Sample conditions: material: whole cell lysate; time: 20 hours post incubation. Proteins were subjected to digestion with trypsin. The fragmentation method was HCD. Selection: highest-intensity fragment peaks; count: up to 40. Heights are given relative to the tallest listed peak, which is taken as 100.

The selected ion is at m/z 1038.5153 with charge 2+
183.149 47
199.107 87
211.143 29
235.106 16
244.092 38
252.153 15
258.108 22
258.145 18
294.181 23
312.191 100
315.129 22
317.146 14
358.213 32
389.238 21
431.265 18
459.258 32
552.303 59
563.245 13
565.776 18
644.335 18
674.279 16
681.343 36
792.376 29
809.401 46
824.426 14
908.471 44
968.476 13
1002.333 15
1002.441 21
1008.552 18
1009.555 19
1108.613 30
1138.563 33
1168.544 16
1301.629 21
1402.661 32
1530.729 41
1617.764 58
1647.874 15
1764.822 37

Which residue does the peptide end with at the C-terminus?
Lysine [K].

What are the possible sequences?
{"TPIFSGATYTEVQEYLEK": "99%"}

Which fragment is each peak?
y3 +LEK 389.238
y4 +Y 552.303
y5 +E 681.343
y6 +Q 809.401
y7 +V 908.471
y9 +TE 1138.563
y10 +Y 1301.629
y11 +T 1402.661
y13 +GA 1530.729
y14 +S 1617.764
y15 +F 1764.822
b2 +TP 199.107
b3 +I 312.191
b4 +F 459.258
b11 1168.544
y2-H2O 258.145
y6-NH3 792.376
b3-H2O 294.181
a4 431.265
int. PI-CO 183.149
int. PI 211.143
int. FS 235.106
int. QE 258.108
int. SGAT 317.146
int. PIF 358.213

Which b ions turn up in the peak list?
b2, b3, b4 and b11.

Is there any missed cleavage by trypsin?
There are none.

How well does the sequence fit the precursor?
We calculate m/z 1038.5122, so the error is +3.0 ppm.